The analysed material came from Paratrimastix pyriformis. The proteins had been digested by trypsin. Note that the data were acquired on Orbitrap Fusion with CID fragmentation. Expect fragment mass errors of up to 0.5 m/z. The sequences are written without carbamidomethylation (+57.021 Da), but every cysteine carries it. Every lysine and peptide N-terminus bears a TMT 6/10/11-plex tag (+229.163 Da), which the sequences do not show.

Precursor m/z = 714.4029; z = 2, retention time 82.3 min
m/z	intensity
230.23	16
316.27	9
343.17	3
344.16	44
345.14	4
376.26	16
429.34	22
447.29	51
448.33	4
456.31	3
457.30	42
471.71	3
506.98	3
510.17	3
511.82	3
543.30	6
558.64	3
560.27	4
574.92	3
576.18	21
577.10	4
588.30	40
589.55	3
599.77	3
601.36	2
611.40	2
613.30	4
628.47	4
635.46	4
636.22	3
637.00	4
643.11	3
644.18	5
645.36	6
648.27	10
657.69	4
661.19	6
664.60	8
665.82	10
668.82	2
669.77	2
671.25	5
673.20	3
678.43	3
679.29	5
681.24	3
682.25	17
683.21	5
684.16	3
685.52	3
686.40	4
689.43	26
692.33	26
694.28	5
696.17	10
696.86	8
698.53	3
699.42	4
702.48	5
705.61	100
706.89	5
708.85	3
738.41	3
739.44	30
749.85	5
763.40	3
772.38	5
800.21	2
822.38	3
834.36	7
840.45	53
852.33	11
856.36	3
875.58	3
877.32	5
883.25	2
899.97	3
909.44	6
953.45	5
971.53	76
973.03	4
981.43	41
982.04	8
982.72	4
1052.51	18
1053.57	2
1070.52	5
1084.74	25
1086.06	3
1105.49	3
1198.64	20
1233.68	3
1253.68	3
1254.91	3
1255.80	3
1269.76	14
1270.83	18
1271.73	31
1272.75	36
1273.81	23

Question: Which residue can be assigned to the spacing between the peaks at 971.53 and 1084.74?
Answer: The gap is 113.21, which matches leucine or isoleucine (L/I), residue mass 113.08.

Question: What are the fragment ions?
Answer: y1 +K at 376.26 | y2 +A at 447.29 | y3 +E at 576.18 | y4 +Y at 739.44 | y5 +T at 840.45 | y6 +M at 971.53 | y7 +I at 1084.74 | b1 +N at 344.16 | b2 +I at 457.30 | b3 +M at 588.30 | b4 +T at 689.43 | b5 +Y at 852.33 | b6 +E at 981.43 | b7 +A at 1052.51 | y5-H2O at 822.38 | b5-H2O at 834.36 | a1 at 316.27 | a3 at 560.27 | a2 or y2-H2O at 429.34 | p-H2O++ at 705.61 | y2 isotope at 448.33 | y3 isotope at 577.10 | b7 isotope at 1053.57

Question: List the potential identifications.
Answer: NIMTYEAK - near certain, 99%

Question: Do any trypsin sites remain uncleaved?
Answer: None were missed.

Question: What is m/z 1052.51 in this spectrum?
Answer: The signal at m/z 1052.51 is annotated b7: the first 7 residues (NIMTYEA), charge 1+.